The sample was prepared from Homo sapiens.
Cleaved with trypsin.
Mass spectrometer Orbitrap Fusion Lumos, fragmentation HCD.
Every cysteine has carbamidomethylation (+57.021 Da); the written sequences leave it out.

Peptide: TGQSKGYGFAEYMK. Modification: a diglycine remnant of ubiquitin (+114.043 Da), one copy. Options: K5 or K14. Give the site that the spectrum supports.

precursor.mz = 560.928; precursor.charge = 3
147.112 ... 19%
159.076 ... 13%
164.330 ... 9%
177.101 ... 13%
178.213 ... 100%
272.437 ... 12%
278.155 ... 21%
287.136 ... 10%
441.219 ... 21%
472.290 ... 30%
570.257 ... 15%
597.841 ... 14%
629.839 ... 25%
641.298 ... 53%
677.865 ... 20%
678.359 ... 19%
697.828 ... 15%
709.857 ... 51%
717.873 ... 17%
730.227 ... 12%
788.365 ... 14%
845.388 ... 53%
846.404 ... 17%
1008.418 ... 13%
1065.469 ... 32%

For y5 at 641.298, y7 at 845.388 and y9 at 1065.469, K5 gives a match and placement on K14 gives none. Position of the modification: K5. Written out: TGQSK[GG]GYGFAEYMK.

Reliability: confident
Explained peaks: 147.112 is y1 | 159.076 is b2 | 278.155 is y2 | 287.136 is b3 | 441.219 is y3 | 570.257 is y4 | 641.298 is y5 | 697.828 is y11^2+ | 788.365 is y6 | 845.388 is y7 | 1065.469 is y9